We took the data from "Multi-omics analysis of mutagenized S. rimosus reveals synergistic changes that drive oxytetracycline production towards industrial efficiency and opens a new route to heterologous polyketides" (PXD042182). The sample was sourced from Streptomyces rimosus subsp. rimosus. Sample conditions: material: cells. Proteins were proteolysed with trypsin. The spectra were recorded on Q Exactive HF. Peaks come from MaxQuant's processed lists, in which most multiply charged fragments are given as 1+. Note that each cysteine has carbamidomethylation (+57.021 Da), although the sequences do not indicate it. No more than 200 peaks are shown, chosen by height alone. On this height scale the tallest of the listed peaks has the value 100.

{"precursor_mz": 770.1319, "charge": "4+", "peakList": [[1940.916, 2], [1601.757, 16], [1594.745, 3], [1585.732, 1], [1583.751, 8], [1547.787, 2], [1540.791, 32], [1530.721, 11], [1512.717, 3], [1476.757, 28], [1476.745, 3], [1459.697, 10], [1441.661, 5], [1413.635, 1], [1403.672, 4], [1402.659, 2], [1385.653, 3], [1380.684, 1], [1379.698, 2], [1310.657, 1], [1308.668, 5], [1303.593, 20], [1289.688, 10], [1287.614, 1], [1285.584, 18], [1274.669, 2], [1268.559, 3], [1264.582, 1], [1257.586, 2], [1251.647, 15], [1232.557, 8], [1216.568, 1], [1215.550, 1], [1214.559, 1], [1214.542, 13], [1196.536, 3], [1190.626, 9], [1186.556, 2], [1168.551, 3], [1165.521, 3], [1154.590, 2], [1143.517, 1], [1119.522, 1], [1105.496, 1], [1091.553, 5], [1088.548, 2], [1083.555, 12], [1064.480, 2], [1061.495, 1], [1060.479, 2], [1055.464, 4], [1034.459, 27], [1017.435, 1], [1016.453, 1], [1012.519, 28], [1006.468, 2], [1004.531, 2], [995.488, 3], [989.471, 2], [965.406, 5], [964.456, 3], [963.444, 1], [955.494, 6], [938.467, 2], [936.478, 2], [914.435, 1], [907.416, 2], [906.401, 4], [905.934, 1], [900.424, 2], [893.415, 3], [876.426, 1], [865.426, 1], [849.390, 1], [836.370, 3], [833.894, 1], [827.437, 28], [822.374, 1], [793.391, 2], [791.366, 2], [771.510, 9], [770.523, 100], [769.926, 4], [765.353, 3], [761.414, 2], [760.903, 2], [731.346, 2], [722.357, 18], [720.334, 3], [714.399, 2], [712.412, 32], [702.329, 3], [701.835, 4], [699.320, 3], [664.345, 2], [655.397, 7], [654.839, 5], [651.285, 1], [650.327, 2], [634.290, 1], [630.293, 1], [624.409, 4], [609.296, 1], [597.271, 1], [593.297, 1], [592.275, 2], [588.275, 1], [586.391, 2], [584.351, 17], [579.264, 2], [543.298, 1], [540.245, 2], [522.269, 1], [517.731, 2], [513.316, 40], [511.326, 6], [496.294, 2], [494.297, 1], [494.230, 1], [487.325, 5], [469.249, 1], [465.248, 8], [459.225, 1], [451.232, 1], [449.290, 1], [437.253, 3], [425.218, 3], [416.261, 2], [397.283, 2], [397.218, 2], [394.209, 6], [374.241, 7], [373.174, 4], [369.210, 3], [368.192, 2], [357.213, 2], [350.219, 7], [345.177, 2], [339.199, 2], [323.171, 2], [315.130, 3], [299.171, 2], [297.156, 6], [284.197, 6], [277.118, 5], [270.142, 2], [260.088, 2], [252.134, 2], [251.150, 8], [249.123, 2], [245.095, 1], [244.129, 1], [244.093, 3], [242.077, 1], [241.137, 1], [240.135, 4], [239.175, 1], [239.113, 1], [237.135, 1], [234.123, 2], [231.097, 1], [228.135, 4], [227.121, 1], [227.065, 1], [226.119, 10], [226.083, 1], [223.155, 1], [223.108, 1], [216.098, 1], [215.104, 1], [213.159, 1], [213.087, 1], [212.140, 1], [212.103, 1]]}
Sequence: ANEPEHIDQPTAVGAAPAGPAAGQDGAAPAAVR
Conf.: 99%
Mods: none; Molecular formula: C130H205N41O46; Share of listed intensity explained: 55%; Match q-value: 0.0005; Protein match: Daunorubicin/doxorubicin resistance ATP-binding protein DrrA (drrA6, A0ABY3YZZ7); Species: Streptomyces rimosus; Order taken from the database: A1-E3, P4-I7, P10-T11, A30-R33
Ions assigned: y4 at 416.26, y5 +P at 513.32, y6 +A at 584.35, y7 +A at 655.40, y8 +G at 712.41, y9 +D at 827.44, y10 +Q at 955.49, y11 +G at 1012.52, y12 +A at 1083.56, y13 +A at 1154.59, y14 +P at 1251.65, y15 +G at 1308.67, y15^2+ at 654.84, y16 +A at 1379.70, y17 +P at 1476.76, y18 +A at 1547.79, b3 +ANE at 315.13, b7 at 791.37, b8 +D at 906.40, b9 +Q at 1034.46, b9^2+ at 517.73, b11 +PT at 1232.56, b12 +A at 1303.59, b13 +V at 1402.66, b13^2+ at 701.84, b14 +G at 1459.70, b15 +A at 1530.72, b16 +A at 1601.76, y5-NH3 at 496.29, y10-NH3 at 938.47, y10-H2O^2+ at 469.25, y11-NH3 at 995.49, b9-H2O at 1016.45, b9-NH3 at 1017.44, b11-H2O at 1214.54, b12-H2O at 1285.58, b14-H2O at 1441.66, b15-H2O at 1512.72, b16-H2O at 1583.75, b18-H2O^2+ at 876.43, b21-NH3^2+ at 989.47, internal-NE-CO at 216.10, internal-HI-CO at 223.16, internal-NE-H2O at 226.08, internal-QP at 226.12, internal-AVG at 228.14, internal-AAP at 240.14, internal-NE at 244.09, internal-HI at 251.15, internal-GAAP at 297.16, internal-AVGA at 299.17, internal-PAGP at 323.17, internal-PAGPA at 394.21, internal-PAAGQ at 425.22, internal-PAGPAA at 465.25, internal-PAAGQD at 540.25, internal-PEHID at 592.28, internal-PEHIDQ at 720.33, internal-QP isotope at 227.12, internal-AAP isotope at 241.14, internal-NE isotope at 245.10, b11-H2O isotope at 1215.55, b13 isotope at 1403.67